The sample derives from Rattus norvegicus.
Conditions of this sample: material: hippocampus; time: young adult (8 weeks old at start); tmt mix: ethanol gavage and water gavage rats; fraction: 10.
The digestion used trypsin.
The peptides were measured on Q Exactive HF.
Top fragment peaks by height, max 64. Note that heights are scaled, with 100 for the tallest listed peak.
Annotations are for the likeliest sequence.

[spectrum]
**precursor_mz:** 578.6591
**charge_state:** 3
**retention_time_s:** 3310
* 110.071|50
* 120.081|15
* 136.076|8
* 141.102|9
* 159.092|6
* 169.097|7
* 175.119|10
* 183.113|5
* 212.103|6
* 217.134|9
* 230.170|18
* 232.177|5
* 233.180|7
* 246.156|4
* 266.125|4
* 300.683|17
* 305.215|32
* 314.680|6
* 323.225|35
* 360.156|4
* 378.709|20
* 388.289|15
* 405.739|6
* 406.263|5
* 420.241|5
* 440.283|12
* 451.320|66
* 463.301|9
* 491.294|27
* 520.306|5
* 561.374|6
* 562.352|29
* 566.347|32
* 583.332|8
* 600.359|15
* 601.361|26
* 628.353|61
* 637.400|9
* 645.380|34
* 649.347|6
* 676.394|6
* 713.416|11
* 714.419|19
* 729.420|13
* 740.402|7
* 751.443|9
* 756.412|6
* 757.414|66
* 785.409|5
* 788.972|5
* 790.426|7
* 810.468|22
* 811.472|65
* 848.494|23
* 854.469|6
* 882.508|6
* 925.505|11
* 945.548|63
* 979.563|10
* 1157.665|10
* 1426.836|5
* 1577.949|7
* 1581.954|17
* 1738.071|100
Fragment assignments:
| m/z | ion |
|---|---|
| 110.071 | imm. H |
| 120.081 | imm. F |
| 159.092 | imm. W |
| 305.215 | whole tag |
| 314.680 | b2^2 |
| 360.156 | PFD internal |
| 378.709 | b3^2 |
| 405.739 | y4^2 |
| 451.320 | y1 |
| 463.301 | a1 |
| 491.294 | b1 |
| 566.347 | y2 |
| 600.359 | a2 |
| 628.353 | b2 |
| 713.416 | y3 |
| 756.412 | b3 |
| 810.468 | y4 |
Top hit: [+304.2071]-WHQPAPFDK[+304.2071]
Conf.: near certain
Modifications: a TMTpro tag on the N-terminus and a TMTpro tag on K9 | Chemical formula: C70[13C]14H122N16[15N]4O19 | Monoisotopic mass: 1732.9546 Da | Mass error: +0.5 ppm | Matched intensity: 34% | Cleavages seen: 7 of 8 | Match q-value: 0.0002 | Protein: Reelin (Reln, P58751) | Residues: 2460-2468 | Protein's organism: Rattus norvegicus | Precursor neutral mass: 1732.955 Da